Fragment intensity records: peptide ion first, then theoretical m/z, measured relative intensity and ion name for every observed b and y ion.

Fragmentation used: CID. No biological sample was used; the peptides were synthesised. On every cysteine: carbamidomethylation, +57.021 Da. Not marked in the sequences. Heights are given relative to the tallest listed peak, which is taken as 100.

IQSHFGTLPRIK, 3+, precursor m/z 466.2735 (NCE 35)
- 147.113 / 1 y1
- 233.624 / 1 b4++
- 242.150 / 9 b2
- 257.179 / 4 y4++
- 260.197 / 1 y2
- 307.158 / 1 b5++
- 313.721 / 1 y5++
- 329.182 / 1 b3
- 335.669 / 1 b6++
- 364.245 / 1 y6++
- 386.193 / 2 b7++
- 392.756 / 1 y7++
- 416.298 / 2 y3
- 442.735 / 2 b8++
- 466.241 / 1 b4
- 466.290 / 1 y8++
- 513.351 / 26 y4
- 534.819 / 6 y9++
- 569.312 / 7 b10++
- 578.335 / 100 y10++
- 613.309 / 1 b5
- 625.854 / 4 b11++
- 626.435 / 4 y5
- 642.365 / 26 y11++
- 670.331 / 1 b6
- 727.482 / 1 y6
- 771.378 / 4 b7
- 784.504 / 3 y7
- 884.462 / 1 b8
- 931.572 / 3 y8
- 1068.631 / 1 y9
- 1137.616 / 1 b10
- 1155.663 / 1 y10

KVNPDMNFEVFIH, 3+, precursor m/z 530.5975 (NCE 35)
- 156.077 / 16 y1
- 220.137 / 1 b4++
- 228.171 / 3 b2
- 258.152 / 8 y4++
- 269.161 / 6 y2
- 322.674 / 4 y5++
- 342.214 / 28 b3
- 343.171 / 7 b6++
- 396.208 / 35 y6++
- 400.192 / 13 b7++
- 416.229 / 61 y3
- 439.266 / 6 b4
- 453.229 / 11 y7++
- 473.726 / 50 b8++
- 515.298 / 100 y4
- 518.750 / 32 y8++
- 538.247 / 39 b9++
- 554.293 / 14 b5
- 576.263 / 5 y9++
- 587.782 / 34 b10++
- 624.790 / 41 y10++
- 644.340 / 69 y5
- 661.316 / 7 b11++
- 681.811 / 8 y11++
- 685.334 / 15 b6
- 731.345 / 16 y12++
- 791.409 / 19 y6
- 799.377 / 36 b7
- 905.452 / 5 y7
- 946.445 / 12 b8
- 1036.492 / 1 y8
- 1075.488 / 4 b9
- 1174.556 / 1 b10
- 1248.572 / 1 y10
- 1321.625 / 1 b11

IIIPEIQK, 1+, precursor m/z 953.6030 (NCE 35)
- 275.171 / 1 y2
- 340.259 / 11 b3
- 388.255 / 8 y3
- 437.312 / 1 b4
- 517.298 / 1 y4
- 566.355 / 13 b5
- 614.351 / 100 y5
- 679.439 / 7 b6
- 727.435 / 16 y6
- 807.497 / 5 b7
- 840.519 / 1 y7